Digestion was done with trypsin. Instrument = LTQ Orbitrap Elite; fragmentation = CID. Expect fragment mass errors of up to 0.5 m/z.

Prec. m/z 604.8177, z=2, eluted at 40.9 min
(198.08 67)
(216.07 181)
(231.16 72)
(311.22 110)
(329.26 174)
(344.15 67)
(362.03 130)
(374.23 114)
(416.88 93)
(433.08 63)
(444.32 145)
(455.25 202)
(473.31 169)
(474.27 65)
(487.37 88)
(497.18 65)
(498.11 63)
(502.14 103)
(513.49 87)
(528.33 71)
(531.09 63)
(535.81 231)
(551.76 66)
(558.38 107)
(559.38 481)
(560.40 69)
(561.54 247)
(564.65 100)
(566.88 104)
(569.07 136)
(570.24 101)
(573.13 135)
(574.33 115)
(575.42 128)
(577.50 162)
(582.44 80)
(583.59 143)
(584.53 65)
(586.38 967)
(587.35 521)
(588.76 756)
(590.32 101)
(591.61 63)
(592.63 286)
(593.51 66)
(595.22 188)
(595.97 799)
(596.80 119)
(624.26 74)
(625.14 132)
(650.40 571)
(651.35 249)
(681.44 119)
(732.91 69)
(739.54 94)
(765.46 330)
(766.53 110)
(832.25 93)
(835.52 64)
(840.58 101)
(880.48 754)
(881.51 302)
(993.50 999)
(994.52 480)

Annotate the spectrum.
y3 +QAR (374.23), y4 +I (487.37), y5 +Y (650.40), y6 +D (765.46), y7 +D (880.48), y8 +I (993.50), y9^2 +K (561.54), b2 +SK (216.07), b3 +I (329.26), b4 +D (444.32), b5 +D (559.38), b7 +YI (835.52), b2-18 (198.08), b3-18 (311.22), precursor-18^2 (595.97), b5+i (560.40), y5+i (651.35), y6+i (766.53), y7+i (881.51), y8+i (994.52)

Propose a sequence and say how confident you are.
#1 SKIDDYIQAR - near certain

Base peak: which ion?
Peak m/z 993.50 -> y8: the last 8 residues (IDDYIQAR), charge 1+.

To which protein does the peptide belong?
Glutamate 2,3-aminomutase (eam, Q185C5), residues 17 to 26.

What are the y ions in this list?
y3, y4, y5, y6, y7, y8 and y9.

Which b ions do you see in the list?
b2, b3, b4, b5 and b7.